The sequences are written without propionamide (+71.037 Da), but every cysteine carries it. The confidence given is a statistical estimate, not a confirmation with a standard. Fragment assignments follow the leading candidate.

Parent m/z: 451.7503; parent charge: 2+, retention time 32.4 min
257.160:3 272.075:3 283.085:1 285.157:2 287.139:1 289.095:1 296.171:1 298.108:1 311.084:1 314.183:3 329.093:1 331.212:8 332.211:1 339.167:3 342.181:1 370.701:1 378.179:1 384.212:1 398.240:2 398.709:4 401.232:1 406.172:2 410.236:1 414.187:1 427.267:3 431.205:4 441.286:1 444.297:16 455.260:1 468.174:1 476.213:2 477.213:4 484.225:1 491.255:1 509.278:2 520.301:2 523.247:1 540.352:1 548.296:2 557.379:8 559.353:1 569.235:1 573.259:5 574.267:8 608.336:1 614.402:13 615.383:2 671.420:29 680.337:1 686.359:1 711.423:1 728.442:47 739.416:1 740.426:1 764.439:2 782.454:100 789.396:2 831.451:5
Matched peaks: 257.160 = y2-17, 285.157 = int. GGGL, 289.095 = b3, 314.183 = y3-17, 331.212 = y3, 427.267 = y4-17, 444.297 = y4, 540.352 = y5-17, 557.379 = y5, 614.402 = y6, 671.420 = y7, 711.423 = y8-17, 728.442 = y8
Hits:
1. CGGGLLGVR: 99%
Chemical formula: C37H67N13O11S | Theoretical neutral mass: 901.4804 Da | Precursor error: +6.3 ppm | Bonds covered: 6 of 8 | Precursor neutral mass: 901.486 Da | Specificity: one end was not made by the enzyme

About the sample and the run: Sampled organism(s): Homo sapiens. Enzyme: trypsin. The instrument was timsTOF Pro.